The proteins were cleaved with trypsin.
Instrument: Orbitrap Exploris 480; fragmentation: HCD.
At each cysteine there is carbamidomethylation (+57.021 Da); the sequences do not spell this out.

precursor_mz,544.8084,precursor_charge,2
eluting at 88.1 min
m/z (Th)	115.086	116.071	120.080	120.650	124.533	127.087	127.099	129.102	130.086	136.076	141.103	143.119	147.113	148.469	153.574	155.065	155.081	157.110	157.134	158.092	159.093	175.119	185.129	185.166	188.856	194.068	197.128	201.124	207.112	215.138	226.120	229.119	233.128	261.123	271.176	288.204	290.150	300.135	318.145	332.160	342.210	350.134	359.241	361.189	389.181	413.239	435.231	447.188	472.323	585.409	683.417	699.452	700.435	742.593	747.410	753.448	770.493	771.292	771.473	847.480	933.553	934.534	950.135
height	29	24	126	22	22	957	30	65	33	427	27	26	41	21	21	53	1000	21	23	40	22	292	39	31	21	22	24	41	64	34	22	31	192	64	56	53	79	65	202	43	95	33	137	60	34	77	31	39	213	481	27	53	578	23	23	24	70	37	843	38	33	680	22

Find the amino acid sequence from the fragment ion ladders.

Neutral precursor mass: 1087.602 Da, from m/z 544.8084 at charge 2+.

Here is the y series, read from the C-terminus and starting from water plus a proton (19.018):
y1 175.119: +156.101 = R
y2 288.204: +113.085 = L/I
y3 359.241: +71.037 = A
y4 472.323: +113.082 = L/I
y5 585.409: +113.086 = L/I
y6 700.435: +115.026 = a mass that would fit D
y7 771.473: +71.038 = A
y8 934.534: +163.061 = Y
Gap from the last y ion to MH+: 154.08 = possibly G + P (order not shown)

b ions read from the N-terminal end; the starting point is a proton (1.007):
b2 155.081: +154.074 = possibly G + P (order not shown)
b3 318.145: +163.064 = Y
b4 389.181: +71.036 = A

The steps fix [154.074 Da]YA[115.026 Da]LLALR, where a mass stands for residues that they leave open. Each L may be isoleucine.

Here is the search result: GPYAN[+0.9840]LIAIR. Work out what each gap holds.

Gap 154.074 -> GP (154.074)
Gap 115.026 -> N[+0.9840] (115.027)
Total: 1087.603 Da calculated, 1087.602 Da from the precursor.

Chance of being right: 0.99
Ions assigned: y1 at 175.119, y2 at 288.204, y3 at 359.241, y4 at 472.323, y5 at 585.409, y6 at 700.435, y7 at 771.473, y8 at 934.534, b2 at 155.081, b3 at 318.145, b4 at 389.181, y1-H2O at 157.110, y1-NH3 at 158.092, y2-NH3 at 271.176, y3-NH3 at 342.210, b3-H2O at 300.135, a2 at 127.087, a3 at 290.150, a4 at 361.189, internal IA-CO at 157.134, internal IA at 185.129, internal N[+0.9840]L-CO at 201.124, internal N[+0.9840]L at 229.119, internal PY-CO at 233.128, internal PY at 261.123, internal PYA at 332.160, internal YAN[+0.9840] at 350.134, internal AN[+0.9840]LI at 413.239, internal PYAN[+0.9840] at 447.188, imm. Y at 136.076